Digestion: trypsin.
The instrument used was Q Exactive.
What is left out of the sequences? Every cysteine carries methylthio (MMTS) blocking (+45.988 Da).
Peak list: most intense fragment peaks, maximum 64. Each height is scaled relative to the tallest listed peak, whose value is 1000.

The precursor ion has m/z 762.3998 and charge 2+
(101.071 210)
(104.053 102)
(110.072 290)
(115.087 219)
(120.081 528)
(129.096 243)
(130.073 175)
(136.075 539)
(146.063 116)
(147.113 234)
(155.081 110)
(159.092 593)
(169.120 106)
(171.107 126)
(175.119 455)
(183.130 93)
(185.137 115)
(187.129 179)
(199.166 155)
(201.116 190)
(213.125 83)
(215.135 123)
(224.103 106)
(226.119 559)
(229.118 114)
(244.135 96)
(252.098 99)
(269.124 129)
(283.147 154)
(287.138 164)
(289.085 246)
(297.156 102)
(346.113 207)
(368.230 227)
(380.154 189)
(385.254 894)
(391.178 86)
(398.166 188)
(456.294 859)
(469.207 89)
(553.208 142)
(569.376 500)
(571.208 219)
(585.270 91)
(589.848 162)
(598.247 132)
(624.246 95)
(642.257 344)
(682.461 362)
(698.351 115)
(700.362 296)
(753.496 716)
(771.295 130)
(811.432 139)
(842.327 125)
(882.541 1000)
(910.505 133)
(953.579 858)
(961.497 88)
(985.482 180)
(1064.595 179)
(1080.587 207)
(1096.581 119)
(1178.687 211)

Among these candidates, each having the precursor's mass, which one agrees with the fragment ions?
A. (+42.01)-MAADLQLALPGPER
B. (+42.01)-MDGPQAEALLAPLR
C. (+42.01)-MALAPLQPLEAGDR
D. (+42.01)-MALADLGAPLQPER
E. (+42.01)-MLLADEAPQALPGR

It is B, (+42.01)-MDGPQAEALLAPLR. Matched b and y ions stand at 1 for A, 14 for B, 1 for C, 1 for D and 2 for E.

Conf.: 99%
Peaks accounted for:
immonium Q 101.071
immonium M 104.053
a(1) 146.063
int. GP 155.081
y(1) 175.119
int. PQ 226.119
b(2) 289.085
int. PQA 297.156
y(3)-NH3 368.230
y(3) 385.254
int. DGPQ 398.166
y(4) 456.294
b(5)-H2O 553.208
y(5) 569.376
y(11)++ 589.848
b(6)-H2O 624.246
b(6) 642.257
y(6) 682.461
y(7) 753.496
b(7) 771.295
b(8) 842.327
y(8) 882.541
y(9) 953.579
y(10)-NH3 1064.595
y(11) 1178.687